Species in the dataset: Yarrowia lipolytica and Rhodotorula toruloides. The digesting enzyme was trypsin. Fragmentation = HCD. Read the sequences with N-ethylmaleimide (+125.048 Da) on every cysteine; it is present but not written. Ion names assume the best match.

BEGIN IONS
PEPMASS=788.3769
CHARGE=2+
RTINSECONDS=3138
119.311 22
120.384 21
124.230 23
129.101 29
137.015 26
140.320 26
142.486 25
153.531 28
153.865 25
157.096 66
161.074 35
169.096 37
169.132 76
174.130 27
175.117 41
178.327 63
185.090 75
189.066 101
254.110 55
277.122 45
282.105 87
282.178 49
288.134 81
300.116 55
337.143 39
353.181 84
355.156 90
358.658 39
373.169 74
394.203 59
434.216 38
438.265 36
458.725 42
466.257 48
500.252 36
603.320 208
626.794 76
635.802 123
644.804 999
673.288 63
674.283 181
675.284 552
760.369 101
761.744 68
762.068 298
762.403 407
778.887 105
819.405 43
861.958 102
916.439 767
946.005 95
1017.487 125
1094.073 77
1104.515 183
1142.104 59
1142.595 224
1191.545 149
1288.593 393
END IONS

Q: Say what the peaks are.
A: 644.804 y12^2 | 916.439 y8 | 1288.593 y12 | 603.320 y5 | 1104.515 y10 | 1191.545 y11 | 1017.487 y9 | 635.802 y12-H2O^2 | 189.066 b2 | 282.105 int. DSP-H2O | 288.134 b3 | 185.090 int. PS | 373.169 int. PSST | 157.096 int. GV | 300.116 int. DSP | 819.405 y7 | 458.725 y8^2 | 175.117 y1 | 500.252 y9-H2O^2 | 161.074 a2 | 129.101 int. GV-CO

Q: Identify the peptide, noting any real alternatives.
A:
1. MGVPSSTPTDSPMLR (0.99)